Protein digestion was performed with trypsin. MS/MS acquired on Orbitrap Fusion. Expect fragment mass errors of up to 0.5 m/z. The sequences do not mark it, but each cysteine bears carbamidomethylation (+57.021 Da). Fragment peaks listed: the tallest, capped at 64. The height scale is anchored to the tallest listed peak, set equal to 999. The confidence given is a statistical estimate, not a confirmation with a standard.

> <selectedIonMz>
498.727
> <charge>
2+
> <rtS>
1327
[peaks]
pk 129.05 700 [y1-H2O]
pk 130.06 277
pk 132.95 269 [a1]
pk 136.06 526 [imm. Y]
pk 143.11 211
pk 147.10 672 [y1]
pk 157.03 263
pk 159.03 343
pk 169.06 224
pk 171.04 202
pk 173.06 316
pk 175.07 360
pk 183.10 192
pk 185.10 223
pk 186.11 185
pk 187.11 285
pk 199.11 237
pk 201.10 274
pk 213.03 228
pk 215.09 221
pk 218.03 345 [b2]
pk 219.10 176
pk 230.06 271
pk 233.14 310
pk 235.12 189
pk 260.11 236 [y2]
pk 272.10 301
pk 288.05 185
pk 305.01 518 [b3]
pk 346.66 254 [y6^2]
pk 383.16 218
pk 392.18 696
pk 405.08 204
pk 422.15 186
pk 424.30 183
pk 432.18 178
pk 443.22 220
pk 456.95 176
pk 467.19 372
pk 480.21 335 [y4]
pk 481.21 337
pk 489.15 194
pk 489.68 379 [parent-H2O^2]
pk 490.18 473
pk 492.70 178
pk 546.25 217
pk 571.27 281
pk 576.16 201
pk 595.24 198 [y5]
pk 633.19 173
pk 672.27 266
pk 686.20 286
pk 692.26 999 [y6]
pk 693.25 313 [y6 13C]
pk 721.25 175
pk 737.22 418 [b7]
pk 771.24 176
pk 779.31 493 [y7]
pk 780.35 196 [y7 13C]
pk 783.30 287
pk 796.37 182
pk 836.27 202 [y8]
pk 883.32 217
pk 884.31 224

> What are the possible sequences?
1) CGSPDGYLK: 0.99

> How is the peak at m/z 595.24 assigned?
m/z 595.24 is assigned as y5, that is, the last 5 residues (DGYLK), charge 1+.

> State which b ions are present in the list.
b2, b3 and b7.